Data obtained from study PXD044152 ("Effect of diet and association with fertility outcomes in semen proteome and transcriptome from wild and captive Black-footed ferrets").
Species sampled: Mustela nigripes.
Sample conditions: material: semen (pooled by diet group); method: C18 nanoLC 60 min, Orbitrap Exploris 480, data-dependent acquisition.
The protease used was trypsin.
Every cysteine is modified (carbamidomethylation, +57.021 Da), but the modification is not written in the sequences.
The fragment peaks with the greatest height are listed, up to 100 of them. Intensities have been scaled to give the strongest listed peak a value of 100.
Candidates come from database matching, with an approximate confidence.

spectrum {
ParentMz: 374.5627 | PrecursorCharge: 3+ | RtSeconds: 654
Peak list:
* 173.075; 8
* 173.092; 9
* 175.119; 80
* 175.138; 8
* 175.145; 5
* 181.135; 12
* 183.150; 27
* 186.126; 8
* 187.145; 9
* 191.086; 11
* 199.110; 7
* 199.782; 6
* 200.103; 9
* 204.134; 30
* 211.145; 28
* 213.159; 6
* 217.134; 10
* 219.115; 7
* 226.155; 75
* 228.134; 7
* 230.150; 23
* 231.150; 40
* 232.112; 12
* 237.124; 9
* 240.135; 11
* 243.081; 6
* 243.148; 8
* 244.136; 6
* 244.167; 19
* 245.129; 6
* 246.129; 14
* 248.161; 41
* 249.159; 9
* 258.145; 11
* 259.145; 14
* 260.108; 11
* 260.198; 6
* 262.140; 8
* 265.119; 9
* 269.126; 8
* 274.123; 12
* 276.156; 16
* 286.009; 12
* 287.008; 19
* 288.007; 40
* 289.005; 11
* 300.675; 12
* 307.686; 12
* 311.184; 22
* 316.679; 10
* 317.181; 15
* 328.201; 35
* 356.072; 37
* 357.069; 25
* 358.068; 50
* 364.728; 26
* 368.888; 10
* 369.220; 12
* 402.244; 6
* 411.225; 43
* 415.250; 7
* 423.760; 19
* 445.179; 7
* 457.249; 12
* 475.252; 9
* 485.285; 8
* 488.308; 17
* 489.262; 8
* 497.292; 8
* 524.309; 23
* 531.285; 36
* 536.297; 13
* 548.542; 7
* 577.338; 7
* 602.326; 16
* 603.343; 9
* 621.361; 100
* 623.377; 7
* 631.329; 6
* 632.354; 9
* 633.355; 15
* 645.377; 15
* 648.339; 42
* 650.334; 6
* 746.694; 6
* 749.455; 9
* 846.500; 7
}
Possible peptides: {"KFPKPLYTK": 0.99}
Modified residues: none; Formula: C56H88N12O12; Calculated monoisotopic mass: 1120.6645 Da; Bond coverage: 7 of 8; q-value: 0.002; Measured neutral mass: 1120.666 Da; Cleavage: one end was not made by the enzyme
Peaks accounted for:
y2-H2O: 230.150
y2: 248.161
b2-NH3: 259.145
y5++: 311.184
p-NH3+++: 368.888
p-NH3+++ 13C: 369.220
y3: 411.225
y7-NH3++: 415.250
y7++: 423.760
int(PLYT): 475.252
y8++: 497.292
y4: 524.309
y5: 621.361
y6: 749.455
y7: 846.500